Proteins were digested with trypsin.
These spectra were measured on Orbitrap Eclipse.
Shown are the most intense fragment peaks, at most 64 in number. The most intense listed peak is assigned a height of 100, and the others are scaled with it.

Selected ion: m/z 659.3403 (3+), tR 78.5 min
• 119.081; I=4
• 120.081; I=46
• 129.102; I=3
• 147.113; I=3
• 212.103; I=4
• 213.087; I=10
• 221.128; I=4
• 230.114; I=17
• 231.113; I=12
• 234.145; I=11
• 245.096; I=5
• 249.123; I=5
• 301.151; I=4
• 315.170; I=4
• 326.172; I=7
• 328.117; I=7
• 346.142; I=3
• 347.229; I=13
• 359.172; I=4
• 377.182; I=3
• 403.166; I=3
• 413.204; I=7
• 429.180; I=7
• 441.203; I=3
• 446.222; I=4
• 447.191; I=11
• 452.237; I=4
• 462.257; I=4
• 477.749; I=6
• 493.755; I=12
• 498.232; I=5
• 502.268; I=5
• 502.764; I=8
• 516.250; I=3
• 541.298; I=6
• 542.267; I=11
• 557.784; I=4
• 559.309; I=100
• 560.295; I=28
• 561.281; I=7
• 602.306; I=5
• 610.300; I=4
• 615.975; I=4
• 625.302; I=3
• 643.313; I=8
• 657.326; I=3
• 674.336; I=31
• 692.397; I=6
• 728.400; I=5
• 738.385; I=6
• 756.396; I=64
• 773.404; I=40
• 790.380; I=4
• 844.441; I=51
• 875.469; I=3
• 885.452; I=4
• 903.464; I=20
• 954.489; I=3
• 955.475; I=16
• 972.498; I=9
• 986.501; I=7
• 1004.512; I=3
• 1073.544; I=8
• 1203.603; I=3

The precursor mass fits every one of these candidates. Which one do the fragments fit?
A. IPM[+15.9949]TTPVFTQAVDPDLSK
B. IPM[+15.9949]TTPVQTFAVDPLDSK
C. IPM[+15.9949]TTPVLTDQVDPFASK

Selected: A, IPM[+15.9949]TTPVFTQAVDPDLSK.

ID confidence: very strong, 98%
Marked peaks: 120.081 is imm(F); 129.102 is y1-H2O; 147.113 is y1; 212.103 is int TQ-H2O; 213.087 is int DP; 221.128 is int FT-CO; 230.114 is int TQ; 231.113 is int FT-H2O; 234.145 is y2; 245.096 is int PM[+15.9949]; 249.123 is int FT; 301.151 is int TQA; 326.172 is int PDL; 328.117 is int DPD; 346.142 is int PM[+15.9949]T; 347.229 is y3; 359.172 is int FTQ-H2O; 377.182 is int FTQ; 413.204 is int PDLS; 447.191 is int PM[+15.9949]TT; 462.257 is y4; 477.749 is y9-H2O^2+; 541.298 is y5-H2O; 542.267 is b5-H2O; 559.309 is y5; 643.313 is int PM[+15.9949]TTPV; 657.326 is b6; 674.336 is y6; 692.397 is b7-CH4SO; 728.400 is a7; 738.385 is b7-H2O; 756.396 is b7; 773.404 is y7; 844.441 is y8; 875.469 is a8; 885.452 is b8-H2O; 903.464 is b8; 954.489 is y9-H2O; 955.475 is y9-NH3; 972.498 is y9; 986.501 is b9-H2O; 1004.512 is b9; 1073.544 is y10; 1203.603 is b11